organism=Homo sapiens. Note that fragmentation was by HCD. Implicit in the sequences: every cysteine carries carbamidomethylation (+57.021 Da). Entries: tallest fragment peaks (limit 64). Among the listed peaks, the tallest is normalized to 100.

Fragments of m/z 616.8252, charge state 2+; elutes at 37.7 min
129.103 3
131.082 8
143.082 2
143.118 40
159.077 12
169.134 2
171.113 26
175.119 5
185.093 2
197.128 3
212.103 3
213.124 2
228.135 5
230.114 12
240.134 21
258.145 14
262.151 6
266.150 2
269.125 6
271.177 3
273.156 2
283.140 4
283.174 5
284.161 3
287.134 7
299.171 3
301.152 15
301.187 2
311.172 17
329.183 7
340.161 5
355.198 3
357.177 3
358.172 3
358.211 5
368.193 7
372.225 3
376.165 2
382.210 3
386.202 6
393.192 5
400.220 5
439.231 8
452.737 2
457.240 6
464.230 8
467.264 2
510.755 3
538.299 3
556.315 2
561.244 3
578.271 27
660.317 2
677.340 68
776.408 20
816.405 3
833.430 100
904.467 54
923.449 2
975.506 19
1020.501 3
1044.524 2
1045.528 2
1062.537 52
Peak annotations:
175.119,y1
262.151,y2
393.192,y3
464.230,y4
578.271,y5
677.340,y6
776.408,y7
833.430,y8
904.467,y9
452.737,y9 2+
975.506,y10
1062.537,y11
171.113,b2
258.145,b3
329.183,b4
400.220,b5
457.240,b6
556.315,b7
376.165,y3-NH3
561.244,y5-NH3
660.317,y6-NH3
816.405,y8-NH3
1044.524,y11-H2O
240.134,b3-H2O
311.172,b4-H2O
382.210,b5-H2O
439.231,b6-H2O
538.299,b7-H2O
143.118,a2
301.187,a4
372.225,a5
131.082,internal-SA-CO
143.082,internal-AA
159.077,internal-SA
212.103,internal-SAA-H2O
228.135,internal-AGV
230.114,internal-SAA
287.134,internal-SAAG
299.171,internal-AAGV
1045.528,y11-H2O iso1
Proposed sequence: AVSAAGVVNAMSR
Confidence: very strong, 99%
Alternatives: none
Modifications: none
Molecular formula: C50H89N17O17S
Monoisotopic mass: 1231.6343 Da
Bonds covered: 11 of 12
Organism: Homo sapiens
Measured neutral mass: 1231.636 Da
Residues the ladder does not order: A1-V2